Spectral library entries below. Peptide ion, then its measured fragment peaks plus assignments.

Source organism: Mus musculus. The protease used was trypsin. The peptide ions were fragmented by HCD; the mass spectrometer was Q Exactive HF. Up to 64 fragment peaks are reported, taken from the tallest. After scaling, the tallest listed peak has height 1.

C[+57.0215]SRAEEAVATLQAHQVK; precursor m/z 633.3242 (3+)
{563.284, 1.00} {210.025, 0.66} {804.324, 0.40} [b(7)] {129.102, 0.35} [y(1)-H2O] {747.404, 0.26}
{147.112, 0.24} [y(1)] {802.407, 0.23} {282.145, 0.22} {104.053, 0.21} {818.449, 0.18}
{185.164, 0.18} {212.041, 0.18} {178.053, 0.18} {710.395, 0.18} [y(6)] {582.333, 0.17} [y(5)]
{143.117, 0.16} {924.519, 0.16} [y(8)] {103.021, 0.15} {185.128, 0.15} {480.171, 0.14}
{213.159, 0.14} {402.668, 0.14} [b(7)(2+)] {903.394, 0.14} [b(8)] {995.560, 0.12} [y(9)] {157.133, 0.12}
{823.477, 0.12} [y(7)] {134.993, 0.12} {130.086, 0.12} [y(1)-NH3] {701.443, 0.12} {110.071, 0.11} [imm(H)]
{475.261, 0.11} {136.075, 0.10} {175.119, 0.10} {598.308, 0.10} {616.313, 0.10}
{974.433, 0.10} [b(9)] {120.081, 0.10} {752.410, 0.09} {187.144, 0.09} {511.299, 0.09} [y(4)]
{286.140, 0.09} {260.106, 0.09} {173.092, 0.09} {379.201, 0.09} {171.112, 0.08}
{466.231, 0.08} {452.198, 0.08} [b(8)(2+)] {153.003, 0.08} {873.441, 0.08} {401.709, 0.08}
{242.148, 0.08} [int. AVA] {751.414, 0.07} {784.405, 0.07} {543.318, 0.07} {733.279, 0.07}
{517.239, 0.07} {118.998, 0.07} {160.042, 0.07} {131.070, 0.07} {693.367, 0.07} [y(6)-NH3]
{919.490, 0.06} {875.403, 0.06} [a(8)] {588.345, 0.06} {101.071, 0.06} [imm(Q)]
How sure: high, 99%

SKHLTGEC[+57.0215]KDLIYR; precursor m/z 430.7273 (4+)
{129.102, 1.00} {618.339, 0.51} {338.181, 0.28} [y(2)] {451.265, 0.22} [y(3)] {175.119, 0.16} [y(1)]
{679.377, 0.16} [y(5)] {110.072, 0.15} [imm(H)] {519.270, 0.15} {746.409, 0.15} {564.350, 0.13} [y(4)]
{147.113, 0.12} {157.134, 0.11} {242.185, 0.10} {136.075, 0.10} [imm(Y)] {210.215, 0.09}
{231.124, 0.09} {178.053, 0.07} {335.182, 0.07} [b(3)-H2O] {133.043, 0.07} [imm(C(cam))] {185.128, 0.07}
{130.086, 0.07} {353.192, 0.06} [b(3)] {210.025, 0.06} {115.087, 0.06} {573.260, 0.06}
{201.123, 0.06} {187.144, 0.06} {199.180, 0.06} {321.156, 0.06} [y(2)-NH3] {620.335, 0.05}
{171.113, 0.05} {102.055, 0.05} [imm(E)] {120.081, 0.05} {159.076, 0.05} {262.150, 0.05}
{373.719, 0.05} {466.278, 0.04} [b(4)] {412.189, 0.04} {674.373, 0.04} {143.118, 0.04}
{251.150, 0.04} {199.107, 0.04} [b(2)-NH3] {618.236, 0.03} {143.081, 0.03} {216.133, 0.03} [b(2)]
{144.048, 0.03} {198.124, 0.03} [b(2)-H2O] {341.255, 0.03} {176.020, 0.03} {705.350, 0.03}
{807.476, 0.03} [y(6)] {412.072, 0.03} {115.050, 0.03} {185.165, 0.03} {648.319, 0.03}
{689.377, 0.03} {160.043, 0.03} {627.812, 0.03} [y(10)(2+)] {436.228, 0.03} {289.131, 0.03}
{200.139, 0.03} {218.148, 0.03} {187.072, 0.03} {269.025, 0.03}
How sure: high, 98%

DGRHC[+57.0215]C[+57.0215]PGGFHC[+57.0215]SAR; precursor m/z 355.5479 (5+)
{493.219, 1.00} [y(4)] {110.072, 1.00} [imm(H)] {241.128, 0.89} {136.076, 0.74} {285.010, 0.61}
{387.198, 0.53} {120.081, 0.52} [imm(F)] {133.043, 0.48} [imm(C(cam))] {514.261, 0.43} {131.071, 0.43}
{175.119, 0.42} [y(1)] {339.163, 0.29} {149.081, 0.28} {333.187, 0.27} [y(3)] {630.279, 0.27} [y(5)]
{315.642, 0.26} [y(5)(2+)] {466.217, 0.25} [b(4)] {177.102, 0.23} {129.055, 0.23} {561.232, 0.18}
{487.195, 0.18} {393.641, 0.15} [b(6)(2+)] {379.644, 0.15} {324.144, 0.14} {246.155, 0.14} [y(2)]
{277.129, 0.12} {626.244, 0.12} [b(5)] {203.091, 0.11} {348.136, 0.11} {285.134, 0.10}
{116.016, 0.10} {446.197, 0.10} [y(8)(2+)] {337.162, 0.10} {257.139, 0.10} {413.157, 0.09}
{167.091, 0.09} {223.117, 0.09} {476.197, 0.09} [y(4)-NH3] {294.155, 0.09} {101.060, 0.08}
{178.065, 0.08} {129.102, 0.08} {313.627, 0.08} [b(5)(2+)] {373.078, 0.08} {113.060, 0.08}
{342.155, 0.08} [int. GFH] {205.108, 0.08} {131.081, 0.08} {417.688, 0.07} [y(7)(2+)] {241.153, 0.07}
{322.137, 0.07} {399.175, 0.07} [int. GGFH] {290.145, 0.07} {312.166, 0.06} {329.156, 0.06} [b(3)]
{199.145, 0.06} {298.098, 0.06} {119.071, 0.06} {339.124, 0.06} {173.128, 0.06}
{210.024, 0.06} {371.180, 0.06} {550.258, 0.06} {115.050, 0.06}
How sure: high, 99%

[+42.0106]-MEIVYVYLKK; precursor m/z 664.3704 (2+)
{210.025, 1.00} {178.053, 0.90} {103.021, 0.63} {134.993, 0.63} {118.998, 0.60}
{129.102, 0.56} [y(1)-H2O] {303.100, 0.56} [b(2)] {160.042, 0.50} {120.081, 0.42} {174.058, 0.40} [b(1)]
{203.019, 0.38} {813.488, 0.37} [y(6)] {636.278, 0.34} {912.553, 0.33} [y(7)] {110.071, 0.32}
{176.019, 0.31} {102.055, 0.28} [imm(E)] {136.075, 0.28} [imm(Y)] {123.080, 0.27} {416.184, 0.25} [b(3)]
{113.060, 0.25} {121.031, 0.21} {146.063, 0.20} [a(1)] {166.086, 0.20} {121.064, 0.19}
{146.993, 0.18} {153.003, 0.18} {166.965, 0.17} {212.041, 0.16} {194.030, 0.16}
{169.134, 0.16} {115.021, 0.15} {215.140, 0.15} {275.207, 0.14} [y(2)] {147.112, 0.14} [y(1)]
{650.423, 0.14} [y(5)] {749.362, 0.13} {523.198, 0.13} {169.085, 0.13} {515.250, 0.13} [b(4)]
{155.106, 0.13} {628.155, 0.12} {175.119, 0.12} {646.162, 0.11} {101.006, 0.11}
{241.997, 0.11} {165.003, 0.11} {130.086, 0.10} [y(1)-NH3] {171.101, 0.10} {115.075, 0.10}
{149.059, 0.10} {646.428, 0.10} {195.014, 0.10} {133.086, 0.09} {139.075, 0.09}
{234.991, 0.09} {185.164, 0.09} {551.351, 0.09} [y(4)] {225.112, 0.09} {104.053, 0.09} [imm(M)]
{122.081, 0.09} {159.091, 0.09} {185.080, 0.09} {121.101, 0.09}
How sure: high, 99%